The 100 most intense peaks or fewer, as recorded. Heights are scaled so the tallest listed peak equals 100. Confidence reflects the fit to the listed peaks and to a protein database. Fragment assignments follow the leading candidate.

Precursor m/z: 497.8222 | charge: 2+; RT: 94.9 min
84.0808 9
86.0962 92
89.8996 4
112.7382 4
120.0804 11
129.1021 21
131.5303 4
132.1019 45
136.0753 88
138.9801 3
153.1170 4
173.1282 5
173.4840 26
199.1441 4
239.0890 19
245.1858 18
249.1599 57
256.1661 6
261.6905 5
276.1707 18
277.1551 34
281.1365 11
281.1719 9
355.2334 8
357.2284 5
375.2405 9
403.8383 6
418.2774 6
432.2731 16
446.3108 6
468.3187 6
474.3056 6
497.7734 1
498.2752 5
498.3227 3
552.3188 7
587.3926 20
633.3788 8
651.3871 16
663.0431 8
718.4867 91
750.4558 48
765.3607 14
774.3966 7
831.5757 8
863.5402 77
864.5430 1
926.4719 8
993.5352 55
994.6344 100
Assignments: y1 +I at 132.1019, y2 +L at 245.1858, y6 at 718.4867, y7 +L at 831.5757, b2 +YL at 277.1551, b4 +FK at 552.3188, b5 +V at 651.3871, b6 +V at 750.4558, b7 +L at 863.5402, b7^2 at 432.2731, b5-18 at 633.3788, a2 at 249.1599, parent at 994.6344, int(VV) at 199.1441, int(FK) at 276.1707, int(FKV) at 375.2405, int(FKVV) at 474.3056, K-17 immonium at 84.0808, L/I immonium at 86.0962, F immonium at 120.0804, Y immonium at 136.0753, b7+i at 864.5430
Candidates: {"YLFKVVLI": "99%"}
Chemical formula: C52H83N9O10 | Precursor error: +3.6 ppm | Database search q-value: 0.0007 | Neutral mass: 993.630 Da | Stretches of unproven order: F3-K4

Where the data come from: The sample material stems from Homo sapiens. Experimental condition: run type: fraction series; strain: SK-N-MC expressing HLA-A*02:01; material: cells; health: Ewing sarcoma; treatment: untreated; extract: HLA class I peptides (bb7.2 immunoprecipitation); fraction: 6. Was there a digestion step? No, the peptides were measured without protease treatment. Instrument | Orbitrap Fusion.